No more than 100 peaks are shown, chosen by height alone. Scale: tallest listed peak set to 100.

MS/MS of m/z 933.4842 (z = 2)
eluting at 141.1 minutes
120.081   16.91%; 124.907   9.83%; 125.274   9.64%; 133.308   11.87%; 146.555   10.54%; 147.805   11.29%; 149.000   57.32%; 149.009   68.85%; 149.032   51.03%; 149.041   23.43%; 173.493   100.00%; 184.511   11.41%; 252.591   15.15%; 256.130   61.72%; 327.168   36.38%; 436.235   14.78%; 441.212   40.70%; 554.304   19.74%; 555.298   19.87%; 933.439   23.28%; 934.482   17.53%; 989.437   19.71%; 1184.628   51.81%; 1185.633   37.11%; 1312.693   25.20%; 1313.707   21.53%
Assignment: [Formyl]-VQANLGAPDINIEGLDAK
Posterior probability: 40%
Other contenders: n/a
Observed mass: 1864.954 Da
Fragment matches: b2 256.13, b3 327.17, b4 441.21, b5 554.30, y11 1184.63, y11+i 1185.63, y13 1312.69, y13+i 1313.71

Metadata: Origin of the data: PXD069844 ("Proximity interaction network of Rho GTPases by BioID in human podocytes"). Taxonomy: Homo sapiens. The sample: material: immortalized podocytes, streptavidin pulldown; treatment: BioID bait Rac1; genotype: wild type. Digested with trypsin. Measured on Orbitrap Fusion.